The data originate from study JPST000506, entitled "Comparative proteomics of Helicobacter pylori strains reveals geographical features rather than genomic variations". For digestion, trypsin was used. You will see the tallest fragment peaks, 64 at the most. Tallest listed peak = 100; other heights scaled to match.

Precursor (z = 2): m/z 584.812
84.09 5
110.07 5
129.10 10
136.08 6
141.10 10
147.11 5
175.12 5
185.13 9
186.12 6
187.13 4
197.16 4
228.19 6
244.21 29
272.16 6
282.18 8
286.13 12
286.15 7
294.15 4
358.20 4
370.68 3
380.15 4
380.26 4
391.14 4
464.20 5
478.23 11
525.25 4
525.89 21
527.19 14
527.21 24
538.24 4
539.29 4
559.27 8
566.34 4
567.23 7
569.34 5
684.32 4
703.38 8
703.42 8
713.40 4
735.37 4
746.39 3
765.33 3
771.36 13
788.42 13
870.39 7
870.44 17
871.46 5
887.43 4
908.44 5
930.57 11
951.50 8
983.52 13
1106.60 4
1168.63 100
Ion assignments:
m/z 147.11: y1
m/z 684.32: y6
m/z 771.36: y7
m/z 870.44: y8
m/z 983.52: y9
m/z 186.12: b1
m/z 788.42: b7
m/z 951.50: b8
m/z 282.18: b2-NH3
m/z 380.26: b3-H2O
m/z 1168.63: p
m/z 136.08: Imm-Y
Proposed sequence: [+57.0215]-KLVSSSEYAK
Probability correct: 0.60
Also possible: K[+57.0215]LVSSSEYAK (0.25)
Same sequence; the site is what is uncertain.
Protein: RNA polymerase sigma factor RpoD (rpoD, P55993) | Position in protein: 107-116 | Measured neutral mass: 1167.609 Da